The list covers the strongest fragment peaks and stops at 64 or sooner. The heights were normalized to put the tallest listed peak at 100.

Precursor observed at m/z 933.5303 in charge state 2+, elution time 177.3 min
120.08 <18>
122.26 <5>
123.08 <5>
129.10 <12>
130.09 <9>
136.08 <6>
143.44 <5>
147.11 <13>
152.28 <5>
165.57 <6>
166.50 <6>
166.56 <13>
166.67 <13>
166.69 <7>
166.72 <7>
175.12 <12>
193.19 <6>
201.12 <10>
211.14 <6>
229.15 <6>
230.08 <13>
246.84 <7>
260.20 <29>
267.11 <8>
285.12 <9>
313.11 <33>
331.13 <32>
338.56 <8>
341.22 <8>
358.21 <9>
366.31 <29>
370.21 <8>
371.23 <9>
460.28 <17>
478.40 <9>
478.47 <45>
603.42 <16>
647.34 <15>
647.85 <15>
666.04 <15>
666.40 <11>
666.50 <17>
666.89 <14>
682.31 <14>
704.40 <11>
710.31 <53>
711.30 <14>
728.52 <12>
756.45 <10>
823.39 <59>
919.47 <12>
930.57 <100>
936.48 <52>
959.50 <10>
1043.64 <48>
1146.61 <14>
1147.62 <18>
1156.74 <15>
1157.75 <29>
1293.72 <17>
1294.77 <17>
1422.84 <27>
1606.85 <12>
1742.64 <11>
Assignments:
* 120.08 = imm. F
* 129.10 = y1-H2O
* 130.09 = y1-NH3
* 147.11 = y1
* 211.14 = internal LP
* 230.08 = b2
* 260.20 = y2
* 267.11 = internal EH
* 313.11 = b3-H2O
* 331.13 = b3
* 358.21 = internal PLF
* 371.23 = y3-H2O
* 460.28 = y4
* 647.34 = b11++
* 647.85 = b11++ isotope
* 682.31 = a6
* 710.31 = b6
* 823.39 = b7
* 919.47 = b8-NH3
* 930.57 = y8
* 936.48 = b8
* 1043.64 = y9
* 1146.61 = b10
* 1147.62 = b10 isotope
* 1156.74 = y10
* 1422.84 = y12
* 1606.85 = b14
Rank 1: DNTIEHLLPLFLAQ(+0.98)LK
Est. probability: 99%
Precursor mass error: +8.7 ppm; Explained intensity: 60%; Bond coverage: 11 of 15; Protein: Serine/threonine-protein phosphatase 2A 65 kDa regulatory subunit A alpha isoform (PPP2R1A, P30153); Protein positions: 359-374; Species: Homo sapiens; Observed mass: 1865.046 Da

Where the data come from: Species: Homo sapiens. Sample details: run type: fraction series; strain: HEK293; material: cells; dose: 25 µg peptide; fraction: 03. Peptides were generated by digestion with trypsin. Fragmentation method: HCD.